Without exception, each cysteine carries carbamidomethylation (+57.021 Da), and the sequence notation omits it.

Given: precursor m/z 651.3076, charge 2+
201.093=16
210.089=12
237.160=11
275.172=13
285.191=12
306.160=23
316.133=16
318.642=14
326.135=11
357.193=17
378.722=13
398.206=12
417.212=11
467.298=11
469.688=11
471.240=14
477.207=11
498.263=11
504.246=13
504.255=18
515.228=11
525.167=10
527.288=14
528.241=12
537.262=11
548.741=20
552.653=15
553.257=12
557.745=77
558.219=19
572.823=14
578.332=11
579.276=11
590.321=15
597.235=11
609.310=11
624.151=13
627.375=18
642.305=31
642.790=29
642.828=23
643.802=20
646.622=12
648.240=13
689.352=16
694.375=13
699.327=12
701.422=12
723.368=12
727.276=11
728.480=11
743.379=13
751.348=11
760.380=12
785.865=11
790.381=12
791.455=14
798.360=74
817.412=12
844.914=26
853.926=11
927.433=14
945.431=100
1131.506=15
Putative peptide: GIWFGTSYDAGK (confidence 90%)
Modified residues: none; Theoretical neutral mass: 1300.6088 Da; Precursor error: -6.3 ppm; Share of listed intensity explained: 36%; Bond coverage: 5 of 11; Neutral mass: 1300.601 Da; Order taken from the database: G1-I2, G5-S7, Y8-D9, A10-K12
Matched peaks:
m/z 275.172: y3
m/z 357.193: b3
m/z 504.255: b4
m/z 553.257: y5
m/z 557.745: y10-NH3^2+
m/z 642.305: parent-H2O^2+
m/z 642.790: parent-NH3^2+
m/z 798.360: y8
m/z 927.433: y9-H2O
m/z 945.431: y9
m/z 1131.506: y10

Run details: The specimen is from Flavobacterium sp. F52. Experimental condition: strain: DSM2064 (UW101); material: whole cells; medium: minimal A medium with xyloglucan. The proteins underwent trypsin digestion. MS instrument: Orbitrap Fusion.